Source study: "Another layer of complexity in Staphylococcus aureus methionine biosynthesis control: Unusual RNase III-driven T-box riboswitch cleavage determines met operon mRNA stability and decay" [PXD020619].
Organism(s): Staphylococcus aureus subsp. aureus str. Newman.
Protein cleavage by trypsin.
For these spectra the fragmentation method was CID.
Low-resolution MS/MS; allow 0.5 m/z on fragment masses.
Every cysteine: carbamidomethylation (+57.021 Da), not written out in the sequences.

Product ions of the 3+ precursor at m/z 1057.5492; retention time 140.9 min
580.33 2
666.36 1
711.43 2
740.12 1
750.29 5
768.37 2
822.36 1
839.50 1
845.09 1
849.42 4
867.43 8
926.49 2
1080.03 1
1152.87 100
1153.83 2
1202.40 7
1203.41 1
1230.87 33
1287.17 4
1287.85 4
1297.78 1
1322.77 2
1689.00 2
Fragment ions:
y21²⁺: 1152.87
y23²⁺: 1230.87
b8: 867.43
y22²⁺: 1202.40
b7-H2O: 750.29
y24²⁺: 1287.17
b8-H2O: 849.42
y16²⁺: 926.49
b6: 711.43
b7: 768.37
y15: 1689.00
Rank 1: SYFEALGVPAGQVYPIAYEKDAIELIADK
Posterior probability: 0.90
PTMs: none | Cleavages seen: 6 of 28 | Source protein: Uncharacterized protein (NWMN_1746, A0A0H3KHB9) | Protein positions: 73-101 | Organism: Staphylococcus aureus | Precursor neutral mass: 3169.626 Da | Order taken from the database: S1-A5, P9-V13, P15-K29